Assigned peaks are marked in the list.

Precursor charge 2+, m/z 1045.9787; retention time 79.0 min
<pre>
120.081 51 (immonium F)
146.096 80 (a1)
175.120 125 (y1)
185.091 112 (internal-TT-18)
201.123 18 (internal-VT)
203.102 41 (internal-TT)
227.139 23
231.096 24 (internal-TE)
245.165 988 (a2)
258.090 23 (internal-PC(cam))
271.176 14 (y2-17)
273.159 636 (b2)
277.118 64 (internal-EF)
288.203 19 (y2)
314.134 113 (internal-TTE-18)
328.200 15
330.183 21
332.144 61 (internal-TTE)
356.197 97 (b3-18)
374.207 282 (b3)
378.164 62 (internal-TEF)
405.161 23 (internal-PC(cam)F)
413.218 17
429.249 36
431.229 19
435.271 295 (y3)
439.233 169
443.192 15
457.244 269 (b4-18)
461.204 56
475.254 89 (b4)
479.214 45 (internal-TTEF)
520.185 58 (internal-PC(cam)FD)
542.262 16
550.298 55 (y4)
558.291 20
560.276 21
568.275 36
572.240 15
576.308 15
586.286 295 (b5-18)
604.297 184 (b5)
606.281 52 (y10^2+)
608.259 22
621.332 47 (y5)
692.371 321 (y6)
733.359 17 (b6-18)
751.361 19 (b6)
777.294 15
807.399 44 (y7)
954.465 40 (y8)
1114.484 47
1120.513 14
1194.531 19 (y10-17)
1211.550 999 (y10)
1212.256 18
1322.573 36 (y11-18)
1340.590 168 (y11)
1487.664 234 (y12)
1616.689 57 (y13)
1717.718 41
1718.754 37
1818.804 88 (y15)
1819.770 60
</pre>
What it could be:
  (+26)-FVTTEFEPC(cam)FDAADFIR (0.85)
Modified residues: an acetaldehyde adduct on the N-terminus and carbamidomethylation on C9
Monoisotopic mass: 2089.9455 Da
Precursor mass error: -1.3 ppm
Matched intensity: 89%
Backbone bonds with an ion: 14 of 16
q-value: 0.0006
Residues the ladder does not order: F1-V2, P8-C9

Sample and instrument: Species sampled: Homo sapiens. Recorded for this sample: run type: fraction series; material: kidney cortex biopsy, pooled; fraction: gel slice 14. Cleaved with trypsin. Instrument | Q Exactive HF.